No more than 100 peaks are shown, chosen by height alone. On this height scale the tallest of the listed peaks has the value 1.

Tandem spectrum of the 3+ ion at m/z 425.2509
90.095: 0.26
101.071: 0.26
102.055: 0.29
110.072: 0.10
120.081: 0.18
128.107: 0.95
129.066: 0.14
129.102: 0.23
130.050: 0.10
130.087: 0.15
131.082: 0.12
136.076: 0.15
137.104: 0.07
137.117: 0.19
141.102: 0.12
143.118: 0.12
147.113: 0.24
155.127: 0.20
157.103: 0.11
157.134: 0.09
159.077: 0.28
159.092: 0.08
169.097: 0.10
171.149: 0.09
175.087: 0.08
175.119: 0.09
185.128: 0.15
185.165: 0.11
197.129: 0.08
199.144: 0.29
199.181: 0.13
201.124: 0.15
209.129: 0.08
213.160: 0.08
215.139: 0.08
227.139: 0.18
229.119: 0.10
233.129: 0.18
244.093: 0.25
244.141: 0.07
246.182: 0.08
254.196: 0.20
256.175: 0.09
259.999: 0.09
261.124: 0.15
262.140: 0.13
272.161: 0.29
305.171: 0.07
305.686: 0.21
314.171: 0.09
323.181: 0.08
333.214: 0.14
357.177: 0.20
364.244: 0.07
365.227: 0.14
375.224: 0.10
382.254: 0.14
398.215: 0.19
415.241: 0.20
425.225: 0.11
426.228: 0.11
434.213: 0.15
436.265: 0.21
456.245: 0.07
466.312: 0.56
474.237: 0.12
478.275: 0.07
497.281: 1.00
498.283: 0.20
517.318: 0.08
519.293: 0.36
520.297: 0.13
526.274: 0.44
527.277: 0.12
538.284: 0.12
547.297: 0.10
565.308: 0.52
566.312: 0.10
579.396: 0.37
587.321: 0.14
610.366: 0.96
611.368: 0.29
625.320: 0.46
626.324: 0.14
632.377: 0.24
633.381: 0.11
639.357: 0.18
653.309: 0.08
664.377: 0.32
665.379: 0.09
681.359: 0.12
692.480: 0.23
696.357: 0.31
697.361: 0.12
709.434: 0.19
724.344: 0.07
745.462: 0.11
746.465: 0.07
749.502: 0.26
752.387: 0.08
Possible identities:
1) DK[+8.0142]ALEVLDQVK[+8.0142], probability 99%
Precursor mass error: +3.8 ppm
Explained intensity: 33%
From protein: Chaperonin containing TCP1 subunit 6 (CCT6, Q9VXQ5)
Position in protein: 128-138
Measured neutral mass: 1272.731 Da
Order not fixed by the main ion series: D1-A3
Fragment assignments: 101.071 = immonium Q; 102.055 = immonium E; 137.117 = y1-18; 155.127 = y1; 254.196 = y2; 305.171 = b3-18; 305.686 = y5^2; 314.171 = ALE internal; 323.181 = b3; 357.177 = LDQ internal; 364.244 = y3-18; 365.227 = y3-17; 382.254 = y3; 436.265 = b4; 456.245 = VLDQ internal; 497.281 = y4; 498.283 = y4 M+1; 547.297 = b5-18; 565.308 = b5; 566.312 = b5 M+1; 610.366 = y5; 611.368 = y5 M+1; 664.377 = b6; 665.379 = b6 M+1; 709.434 = y6

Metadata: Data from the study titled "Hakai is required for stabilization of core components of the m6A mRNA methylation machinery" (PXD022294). The biological source of the sample is Drosophila melanogaster. The sample: strain: S2R+; material: cells; silac mix: Hakai knockdown (heavy) vs lacZ control knockdown (light), forward. Cleaved with trypsin. Acquisition: HCD on Q Exactive Plus.